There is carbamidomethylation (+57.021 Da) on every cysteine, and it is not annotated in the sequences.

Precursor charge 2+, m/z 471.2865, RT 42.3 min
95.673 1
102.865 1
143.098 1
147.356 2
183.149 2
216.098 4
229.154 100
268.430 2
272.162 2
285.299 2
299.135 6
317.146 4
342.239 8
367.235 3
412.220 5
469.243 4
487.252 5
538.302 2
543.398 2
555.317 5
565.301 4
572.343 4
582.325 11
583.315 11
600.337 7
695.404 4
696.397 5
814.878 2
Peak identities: 229.154 [y2 +PI]; 342.239 [y3 +I]; 216.098 [b2 +TN]; 317.146 [b3 +T]; 487.252 [b5 +IG]; 600.337 [b6 +I]; 299.135 [b3-H2O]; 412.220 [b4-H2O]; 469.243 [b5-H2O]; 582.325 [b6-H2O]; 695.404 [b7-H2O]; 696.397 [b7-NH3]; 572.343 [a6]; 272.162 [internal TIG]
Possible identities:
- TNTIGIIPI (0.99)
Mods: none; Molecular formula: C43H76N10O13; Precursor error: -0.9 ppm; Backbone bonds with an ion: 5 of 8; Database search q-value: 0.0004; Measured neutral mass: 940.558 Da; Specificity: one end was not made by the enzyme; Residues whose order the peaks leave open: T1-N2, I4-G5, P8-I9

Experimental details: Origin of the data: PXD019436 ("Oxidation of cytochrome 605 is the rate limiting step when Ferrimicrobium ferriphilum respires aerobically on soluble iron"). The sample was sourced from Ferrimicrobium acidiphilum DSM 19497. Sample conditions: strain: DSM 19497; material: cells. Proteolysis was carried out with trypsin. Fragmentation by HCD; spectra measured on Orbitrap Fusion.